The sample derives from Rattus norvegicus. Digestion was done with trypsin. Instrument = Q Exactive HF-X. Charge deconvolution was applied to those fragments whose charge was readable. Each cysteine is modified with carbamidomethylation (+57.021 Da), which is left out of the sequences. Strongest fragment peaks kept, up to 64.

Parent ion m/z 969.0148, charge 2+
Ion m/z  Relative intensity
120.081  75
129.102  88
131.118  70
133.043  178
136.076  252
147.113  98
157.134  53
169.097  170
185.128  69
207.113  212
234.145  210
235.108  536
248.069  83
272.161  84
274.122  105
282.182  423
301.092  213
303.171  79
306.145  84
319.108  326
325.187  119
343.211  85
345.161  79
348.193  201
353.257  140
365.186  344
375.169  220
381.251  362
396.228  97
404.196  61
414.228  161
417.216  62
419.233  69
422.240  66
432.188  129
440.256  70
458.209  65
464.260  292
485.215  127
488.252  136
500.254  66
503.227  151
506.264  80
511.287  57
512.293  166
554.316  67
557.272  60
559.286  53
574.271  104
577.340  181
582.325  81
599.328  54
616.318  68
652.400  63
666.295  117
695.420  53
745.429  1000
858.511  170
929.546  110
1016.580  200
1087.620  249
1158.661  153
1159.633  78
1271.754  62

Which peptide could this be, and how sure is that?
YAICSALAASALPALVMSK
Estimated probability: 99%

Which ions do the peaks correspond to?
129.102,y1-H2O
133.043,immonium C(cam)
136.076,immonium Y
147.113,y1
157.134,internal AI-CO
169.097,internal PA
185.128,internal AI
207.113,a2
234.145,y2
235.108,b2
248.069,internal CS
272.161,internal SAL
274.122,internal IC
282.182,internal ALP
319.108,internal CSA
345.161,internal AIC
348.193,b3
365.186,y3
381.251,internal PALV
464.260,y4
512.293,internal PALVM
577.340,y5
666.295,b6
745.429,y7
858.511,y8
929.546,y9
1016.580,y10
1087.620,y11
1158.661,y12
1271.754,y13